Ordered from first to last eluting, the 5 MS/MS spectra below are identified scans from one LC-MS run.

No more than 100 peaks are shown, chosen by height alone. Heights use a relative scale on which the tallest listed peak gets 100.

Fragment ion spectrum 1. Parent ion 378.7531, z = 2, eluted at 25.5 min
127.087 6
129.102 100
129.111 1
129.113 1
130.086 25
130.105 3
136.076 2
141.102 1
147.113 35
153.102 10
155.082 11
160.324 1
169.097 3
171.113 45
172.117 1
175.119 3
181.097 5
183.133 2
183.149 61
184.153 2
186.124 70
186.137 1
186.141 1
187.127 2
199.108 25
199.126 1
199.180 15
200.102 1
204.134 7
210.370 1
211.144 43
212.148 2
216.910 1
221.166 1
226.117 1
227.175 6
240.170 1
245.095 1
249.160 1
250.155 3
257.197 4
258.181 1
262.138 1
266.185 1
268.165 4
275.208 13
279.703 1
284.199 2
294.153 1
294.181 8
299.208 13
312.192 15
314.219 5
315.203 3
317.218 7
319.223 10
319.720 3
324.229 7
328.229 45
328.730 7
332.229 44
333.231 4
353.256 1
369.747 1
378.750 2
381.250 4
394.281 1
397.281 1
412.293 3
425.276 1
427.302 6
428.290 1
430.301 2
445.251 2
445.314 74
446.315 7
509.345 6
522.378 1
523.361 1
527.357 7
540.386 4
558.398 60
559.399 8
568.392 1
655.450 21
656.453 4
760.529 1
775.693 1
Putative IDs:
* TPLIGKK - 0.99
Molecular formula: C35H65N9O9
Calculated mass: 755.4905 Da
From protein: Conserved domain protein (TDE_2369, Q73K53)
Order not fixed by the main ion series: none
Interpreted peaks: 129.10 (y(1)-H2O) | 130.09 (y(1)-NH3) | 147.11 (y(1)) | 171.11 (a(2)) | 172.12 (a(2) M+1) | 181.10 (b(2)-H2O) | 183.15 (internal-PL-CO) | 184.15 (internal-PL-CO M+1) | 186.12 (internal-GK) | 187.13 (internal-GK M+1) | 199.11 (b(2)) | 199.18 (internal-LI-CO) | 211.14 (internal-PL) | 212.15 (internal-PL M+1) | 227.18 (internal-LI) | 257.20 (y(2)-H2O) | 258.18 (y(2)-NH3) | 275.21 (y(2)) | 279.70 (y(5) 2+) | 284.20 (a(3)) | 294.18 (b(3)-H2O) | 299.21 (internal-IGK) | 312.19 (b(3)) | 314.22 (y(3)-H2O) | 315.20 (y(3)-NH3) | 319.72 (y(6)-NH3 2+) | 324.23 (internal-PLI) | 328.23 (y(6) 2+) | 328.73 (y(6) 2+ M+1) | 332.23 (y(3)) | 333.23 (y(3) M+1) | 369.75 (p-H2O 2+) | 378.75 (p 2+) | 381.25 (internal-PLIG) | 397.28 (a(4)) | 412.29 (internal-LIGK) | 425.28 (b(4)) | 427.30 (y(4)-H2O) | 428.29 (y(4)-NH3) | 445.31 (y(4)) | 446.32 (y(4) M+1) | 509.35 (internal-PLIGK) | 558.40 (y(5)) | 559.40 (y(5) M+1) | 655.45 (y(6)) | 656.45 (y(6) M+1)

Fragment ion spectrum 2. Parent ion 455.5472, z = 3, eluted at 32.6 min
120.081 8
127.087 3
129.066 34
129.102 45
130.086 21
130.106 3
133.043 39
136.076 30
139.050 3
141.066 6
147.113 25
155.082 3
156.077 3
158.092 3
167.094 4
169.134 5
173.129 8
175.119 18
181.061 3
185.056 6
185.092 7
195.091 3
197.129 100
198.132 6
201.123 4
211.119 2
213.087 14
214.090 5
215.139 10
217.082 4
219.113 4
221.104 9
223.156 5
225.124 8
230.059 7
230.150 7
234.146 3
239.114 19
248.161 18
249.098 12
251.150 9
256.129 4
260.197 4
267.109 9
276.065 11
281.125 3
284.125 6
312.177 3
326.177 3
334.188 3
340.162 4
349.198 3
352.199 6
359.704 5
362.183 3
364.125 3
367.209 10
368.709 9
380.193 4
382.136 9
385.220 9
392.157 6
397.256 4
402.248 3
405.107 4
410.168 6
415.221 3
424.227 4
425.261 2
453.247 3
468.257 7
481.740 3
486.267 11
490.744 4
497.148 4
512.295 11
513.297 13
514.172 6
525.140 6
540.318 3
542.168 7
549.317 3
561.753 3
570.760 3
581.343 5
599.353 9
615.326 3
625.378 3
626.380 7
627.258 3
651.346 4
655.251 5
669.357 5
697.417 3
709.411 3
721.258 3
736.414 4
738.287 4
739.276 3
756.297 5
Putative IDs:
* [Gln->pyro-Glu]-QIC[Carbamidomethyl]DEHLTHTK - 0.99
Molecular formula: C57H89N17O20S
Calculated mass: 1363.6190 Da
From protein: Transcription elongation factor GreA (greA, Q73J81)
Order not fixed by the main ion series: Q1-I2, D4-E5
Interpreted peaks: 129.10 (y(1)-H2O) | 130.09 (y(1)-NH3) | 130.11 (y(1)-H2O M+1) | 133.04 (immonium C(cam)) | 147.11 (y(1)) | 197.13 (a(2)) | 198.13 (a(2) M+1) | 225.12 (b(2)) | 230.15 (y(2)-H2O) | 248.16 (y(2)) | 334.19 (internal-HLT-H2O) | 340.16 (internal-THT) | 352.20 (internal-HLT) | 359.70 (y(6)-H2O 2+) | 362.18 (internal-EHL-H2O) | 364.13 (internal-DEH-H2O) | 367.21 (y(3)-H2O) | 368.71 (y(6) 2+) | 380.19 (internal-EHL) | 382.14 (internal-DEH) | 385.22 (y(3)) | 405.11 (internal-C[Carbamidomethyl]DE) | 424.23 (y(7)-H2O 2+) | 453.25 (internal-LTHT) | 468.26 (y(4)-H2O) | 481.74 (y(8)-H2O 2+) | 486.27 (y(4)) | 490.74 (y(8) 2+) | 542.17 (internal-C[Carbamidomethyl]DEH) | 561.75 (y(9)-H2O 2+) | 570.76 (y(9) 2+) | 581.34 (y(5)-H2O) | 599.35 (y(5)) | 736.41 (y(6))

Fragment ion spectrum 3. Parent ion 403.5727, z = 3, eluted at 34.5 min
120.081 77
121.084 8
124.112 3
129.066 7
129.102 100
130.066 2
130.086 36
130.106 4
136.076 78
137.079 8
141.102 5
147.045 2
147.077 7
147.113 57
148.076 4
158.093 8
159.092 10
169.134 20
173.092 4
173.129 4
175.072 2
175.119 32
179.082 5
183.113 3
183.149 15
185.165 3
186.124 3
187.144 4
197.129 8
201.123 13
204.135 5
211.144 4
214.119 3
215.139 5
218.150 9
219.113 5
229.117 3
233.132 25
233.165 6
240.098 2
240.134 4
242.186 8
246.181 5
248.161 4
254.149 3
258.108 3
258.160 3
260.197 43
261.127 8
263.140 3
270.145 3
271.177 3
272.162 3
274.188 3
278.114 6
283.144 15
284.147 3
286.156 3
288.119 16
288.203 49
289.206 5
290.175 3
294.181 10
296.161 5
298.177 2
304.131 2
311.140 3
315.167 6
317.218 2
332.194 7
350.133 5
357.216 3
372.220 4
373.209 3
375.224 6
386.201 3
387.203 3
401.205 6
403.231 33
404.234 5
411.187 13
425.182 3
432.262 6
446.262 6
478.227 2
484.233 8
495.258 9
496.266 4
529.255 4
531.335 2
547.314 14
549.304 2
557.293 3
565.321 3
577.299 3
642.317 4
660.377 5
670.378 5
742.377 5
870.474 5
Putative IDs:
* KPLKGEYVFK - 0.95
Molecular formula: C59H93N13O14
Calculated mass: 1207.6965 Da
From protein: Oligopeptide/dipeptide ABC transporter, permease protein (TDE_1074, Q73NS8)
Order not fixed by the main ion series: K1-L3, G5-Y7
Interpreted peaks: 120.08 (immonium F) | 121.08 (immonium F M+1) | 129.10 (y(1)-H2O) | 130.09 (y(1)-NH3) | 130.11 (y(1)-H2O M+1) | 136.08 (immonium Y) | 137.08 (immonium Y M+1) | 147.11 (y(1)) | 197.13 (y(3) 2+) | 270.15 (y(4)-NH3 2+) | 294.18 (y(2)) | 315.17 (internal-KGE) | 350.13 (internal-GEY) | 478.23 (internal-KGEY) | 742.38 (y(6)) | 870.47 (y(7))

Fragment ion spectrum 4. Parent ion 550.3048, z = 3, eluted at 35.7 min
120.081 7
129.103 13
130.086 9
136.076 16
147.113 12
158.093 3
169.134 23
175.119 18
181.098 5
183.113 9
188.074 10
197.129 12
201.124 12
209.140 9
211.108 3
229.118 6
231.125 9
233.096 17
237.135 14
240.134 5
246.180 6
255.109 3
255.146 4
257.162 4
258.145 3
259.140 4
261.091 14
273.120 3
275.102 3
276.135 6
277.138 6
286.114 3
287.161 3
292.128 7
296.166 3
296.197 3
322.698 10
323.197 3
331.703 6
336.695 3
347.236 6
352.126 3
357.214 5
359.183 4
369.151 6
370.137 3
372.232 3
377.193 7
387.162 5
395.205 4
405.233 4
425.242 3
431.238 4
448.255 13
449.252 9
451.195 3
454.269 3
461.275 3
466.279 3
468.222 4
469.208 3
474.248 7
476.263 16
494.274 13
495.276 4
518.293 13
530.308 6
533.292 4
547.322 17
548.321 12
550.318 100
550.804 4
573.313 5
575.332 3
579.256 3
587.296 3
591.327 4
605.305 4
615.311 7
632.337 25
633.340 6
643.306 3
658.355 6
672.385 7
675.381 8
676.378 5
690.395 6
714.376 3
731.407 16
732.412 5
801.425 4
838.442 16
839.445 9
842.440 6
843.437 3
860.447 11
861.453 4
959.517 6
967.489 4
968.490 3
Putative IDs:
* EKHVPVVEVNGNTVK - 0.99
Molecular formula: C72H121N21O23
Calculated mass: 1647.8944 Da
From protein: Desulfoferrodoxin/neelaredoxin (TDE_1754, Q73LV8)
Order not fixed by the main ion series: E1-K2, N12-T13
Interpreted peaks: 129.10 (y(1)-H2O) | 130.09 (y(1)-NH3) | 147.11 (y(1)) | 240.13 (b(2)-H2O) | 246.18 (y(2)) | 255.11 (internal-GNT-H2O) | 258.15 (b(2)) | 273.12 (internal-GNT) | 286.11 (internal-NGN) | 287.16 (b(5)-H2O 2+) | 296.17 (b(5) 2+) | 296.20 (internal-VPV) | 336.70 (b(6)-H2O 2+) | 377.19 (b(3)-H2O) | 387.16 (internal-NGNT) | 395.21 (b(3)) | 425.24 (internal-PVVE) | 461.28 (y(4)) | 466.28 (a(4)) | 476.26 (b(4)-H2O) | 494.27 (b(4)) | 495.28 (b(4) M+1) | 518.29 (y(5)) | 573.31 (b(5)-H2O) | 591.33 (b(5)) | 615.31 (y(6)-NH3) | 632.34 (y(6)) | 633.34 (y(6) M+1) | 672.39 (b(6)-H2O) | 690.40 (b(6)) | 714.38 (y(7)-NH3) | 731.41 (y(7)) | 732.41 (y(7) M+1) | 842.44 (y(8)-H2O) | 843.44 (y(8)-H2O M+1) | 860.45 (y(8)) | 861.45 (y(8) M+1) | 959.52 (y(9))
Further peaks fit a co-eluting peptide: MEYQVTATR, 2+, precursor 549.77. Ions: 175.12 (y(1)) | 261.09 (b(2)) | 448.26 (y(4)) | 547.32 (y(5)) | 675.38 (y(6)) | 838.44 (y(7)) | 967.49 (y(8))

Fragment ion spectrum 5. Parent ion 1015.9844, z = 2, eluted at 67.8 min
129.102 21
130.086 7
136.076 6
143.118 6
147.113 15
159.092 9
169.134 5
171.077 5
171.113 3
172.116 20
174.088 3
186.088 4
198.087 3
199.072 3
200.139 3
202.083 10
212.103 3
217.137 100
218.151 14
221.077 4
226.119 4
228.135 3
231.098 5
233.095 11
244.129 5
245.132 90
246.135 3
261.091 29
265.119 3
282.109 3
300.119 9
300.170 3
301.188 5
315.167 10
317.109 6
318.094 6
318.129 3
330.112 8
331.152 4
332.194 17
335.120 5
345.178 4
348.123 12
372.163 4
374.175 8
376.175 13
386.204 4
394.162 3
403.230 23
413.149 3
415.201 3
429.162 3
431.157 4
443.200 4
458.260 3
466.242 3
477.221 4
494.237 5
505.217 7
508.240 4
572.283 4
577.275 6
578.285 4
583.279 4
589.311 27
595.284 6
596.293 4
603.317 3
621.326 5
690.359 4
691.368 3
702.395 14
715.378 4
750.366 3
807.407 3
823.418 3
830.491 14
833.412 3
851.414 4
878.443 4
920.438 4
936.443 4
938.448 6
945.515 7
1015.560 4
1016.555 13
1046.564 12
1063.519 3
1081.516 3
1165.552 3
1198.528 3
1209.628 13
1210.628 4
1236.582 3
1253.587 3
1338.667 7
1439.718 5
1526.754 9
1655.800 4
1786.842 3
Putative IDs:
* MLMESTEYTDKLWANAK - 0.99
Molecular formula: C89H139N21O29S2
Calculated mass: 2029.9489 Da
From protein: 8-amino-7-oxononanoate synthase (TDE_2194, Q73KM3)
Order not fixed by the main ion series: M1-L2
Interpreted peaks: 129.10 (y(1)-H2O) | 130.09 (y(1)-NH3) | 136.08 (immonium Y) | 147.11 (y(1)) | 159.09 (immonium W) | 186.09 (internal-AN) | 200.14 (y(2)-H2O) | 217.14 (a(2)) | 218.15 (y(2)) | 231.10 (internal-TE) | 233.10 (internal-ME-CO) | 244.13 (internal-DK) | 245.13 (b(2)) | 246.14 (b(2) M+1) | 261.09 (internal-ME) | 265.12 (internal-YT) | 300.12 (internal-EST-H2O) | 300.17 (internal-LW) | 315.17 (y(3)-NH3) | 318.13 (internal-EST) | 330.11 (internal-MES-H2O) | 332.19 (y(3)) | 345.18 (internal-TDK) | 348.12 (internal-MES) | 374.18 (internal-LME) | 376.18 (b(3)) | 386.20 (y(4)-NH3) | 394.16 (internal-TEY) | 403.23 (y(4)) | 458.26 (internal-TDKL) | 477.22 (a(4)) | 505.22 (b(4)) | 508.24 (internal-YTDK) | 572.28 (y(5)-NH3) | 589.31 (y(5)) | 702.40 (y(6)) | 830.49 (y(7)) | 945.52 (y(8)) | 1046.56 (y(9)) | 1209.63 (y(10)) | 1210.63 (y(10) M+1) | 1338.67 (y(11)) | 1439.72 (y(12)) | 1526.75 (y(13)) | 1655.80 (y(14)) | 1786.84 (y(15))

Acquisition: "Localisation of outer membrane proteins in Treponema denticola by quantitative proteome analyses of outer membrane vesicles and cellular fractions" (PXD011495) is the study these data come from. Sample origin: Treponema denticola ATCC 35405. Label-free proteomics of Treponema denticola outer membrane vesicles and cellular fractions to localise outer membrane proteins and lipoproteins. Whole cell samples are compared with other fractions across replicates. Sample details: strain: ATCC 35405. Enzyme used for proteolysis: trypsin. Which instrument and fragmentation? Q Exactive and HCD.